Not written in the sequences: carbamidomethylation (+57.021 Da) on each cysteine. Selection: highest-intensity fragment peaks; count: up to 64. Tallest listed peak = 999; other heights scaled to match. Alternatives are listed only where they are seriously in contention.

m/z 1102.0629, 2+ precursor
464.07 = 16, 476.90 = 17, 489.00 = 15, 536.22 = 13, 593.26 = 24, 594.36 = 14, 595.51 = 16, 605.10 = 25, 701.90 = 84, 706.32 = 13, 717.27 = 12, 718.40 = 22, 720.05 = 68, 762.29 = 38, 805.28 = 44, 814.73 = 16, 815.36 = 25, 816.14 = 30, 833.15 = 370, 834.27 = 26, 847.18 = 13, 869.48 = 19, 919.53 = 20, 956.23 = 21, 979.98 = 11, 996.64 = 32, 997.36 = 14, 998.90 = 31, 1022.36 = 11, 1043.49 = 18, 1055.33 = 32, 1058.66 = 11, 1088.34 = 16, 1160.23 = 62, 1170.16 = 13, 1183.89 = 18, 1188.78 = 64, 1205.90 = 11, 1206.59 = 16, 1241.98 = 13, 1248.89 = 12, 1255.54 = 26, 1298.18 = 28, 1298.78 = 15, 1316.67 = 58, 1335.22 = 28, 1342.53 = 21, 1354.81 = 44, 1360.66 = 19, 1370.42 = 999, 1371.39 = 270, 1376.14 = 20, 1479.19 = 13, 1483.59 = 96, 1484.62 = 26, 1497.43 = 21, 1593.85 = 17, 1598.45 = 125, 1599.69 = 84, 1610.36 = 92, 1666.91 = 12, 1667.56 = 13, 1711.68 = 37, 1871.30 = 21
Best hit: AAADYLDIPLYQYLGGFNAK
Confidence in the match: very strong
Mods: none | Theoretical neutral mass: 2202.0997 Da | Bonds covered: 7 of 19 | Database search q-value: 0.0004 | Organism: Trichococcus patagoniensis | Residues whose order the peaks leave open: A1-Y5, P9-L10, Y11-Y13, L14-G15, G16-K20
Fragment annotation:
1370.42  y12
833.15  b8
1371.39  y12 M+1
1598.45  y14
1483.59  y13
701.90  b7-H2O
720.05  b7
1160.23  y10
805.28  a8
1711.68  y15
816.14  b8-NH3
834.27  b8 M+1
1484.62  y13 M+1
605.10  b6
1497.43  b13
1667.56  b15

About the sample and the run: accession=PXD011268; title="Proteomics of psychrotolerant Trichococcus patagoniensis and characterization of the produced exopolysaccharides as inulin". Organism: Trichococcus patagoniensis. Cleavage enzyme: trypsin. Instrument: LTQ Orbitrap; fragmentation: CID. Fragment masses are of low resolution, good to about 0.5 m/z.